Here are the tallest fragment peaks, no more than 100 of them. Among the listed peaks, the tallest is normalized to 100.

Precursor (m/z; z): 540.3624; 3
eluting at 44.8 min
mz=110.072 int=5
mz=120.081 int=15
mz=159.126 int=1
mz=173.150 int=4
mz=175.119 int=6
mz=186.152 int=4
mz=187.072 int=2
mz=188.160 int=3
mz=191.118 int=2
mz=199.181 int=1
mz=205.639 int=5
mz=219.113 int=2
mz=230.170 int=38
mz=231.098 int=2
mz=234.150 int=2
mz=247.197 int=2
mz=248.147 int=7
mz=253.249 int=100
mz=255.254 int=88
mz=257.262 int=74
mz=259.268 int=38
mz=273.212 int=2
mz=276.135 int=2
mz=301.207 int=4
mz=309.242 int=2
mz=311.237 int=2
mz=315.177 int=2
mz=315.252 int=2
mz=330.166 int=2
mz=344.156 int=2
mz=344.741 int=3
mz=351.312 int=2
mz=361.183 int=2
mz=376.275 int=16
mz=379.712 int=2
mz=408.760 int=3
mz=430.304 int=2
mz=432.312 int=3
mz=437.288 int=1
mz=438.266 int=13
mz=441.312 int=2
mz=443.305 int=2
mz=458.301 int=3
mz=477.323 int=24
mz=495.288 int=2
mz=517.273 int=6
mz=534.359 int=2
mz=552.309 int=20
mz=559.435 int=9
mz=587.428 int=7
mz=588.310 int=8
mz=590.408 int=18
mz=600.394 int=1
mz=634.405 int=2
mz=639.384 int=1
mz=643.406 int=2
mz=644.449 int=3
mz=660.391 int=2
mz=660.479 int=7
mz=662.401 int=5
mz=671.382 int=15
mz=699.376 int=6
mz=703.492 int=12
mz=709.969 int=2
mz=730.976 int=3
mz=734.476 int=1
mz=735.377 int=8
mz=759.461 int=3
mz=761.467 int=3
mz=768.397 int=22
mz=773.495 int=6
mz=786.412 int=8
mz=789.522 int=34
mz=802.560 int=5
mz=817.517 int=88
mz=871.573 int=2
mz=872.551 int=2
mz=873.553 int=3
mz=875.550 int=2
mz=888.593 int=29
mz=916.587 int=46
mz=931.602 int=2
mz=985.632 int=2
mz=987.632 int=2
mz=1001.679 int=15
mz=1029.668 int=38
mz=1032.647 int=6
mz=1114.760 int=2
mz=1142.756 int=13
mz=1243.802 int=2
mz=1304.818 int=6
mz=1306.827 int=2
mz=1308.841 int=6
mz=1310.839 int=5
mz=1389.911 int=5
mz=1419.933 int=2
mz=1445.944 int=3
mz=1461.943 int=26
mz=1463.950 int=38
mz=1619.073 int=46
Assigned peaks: b3 = 817.517; b4 = 916.587; precursor = 1619.073; cleaved tag = 230.170; b5 = 1029.668; a3 = 789.522; a4 = 888.593; y2 = 477.323; y3 = 590.408; y1 = 376.275; a5 = 1001.679; b6 = 1142.756; y4 = 703.492; a1 = 559.435; a2 = 660.479; b1 = 587.428; y7 = 1032.647; y5 = 802.560; b2^2+ = 344.741; a6 = 1114.760; b7 = 1243.802; precursor-H2O^3+ = 534.359; internal-TEV = 330.166; y6 = 931.602
Top hit: (tmt)-K(tmt)TEVLLTK(tmt) 99%
Modified residues: a TMT 6/10/11-plex tag on the N-terminus, a TMT 6/10/11-plex tag on K1 and a TMT 6/10/11-plex tag on K8 | Precursor error: +1.0 ppm | Explained intensity: 42% | Protein's organism: Pisum sativum

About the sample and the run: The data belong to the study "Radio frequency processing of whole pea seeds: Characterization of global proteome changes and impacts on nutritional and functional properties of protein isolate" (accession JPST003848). The sample material stems from Lathyrus oleraceus subsp. oleraceus. The proteins underwent trypsin digestion. The mass spectrometer used for acquisition was Q Exactive.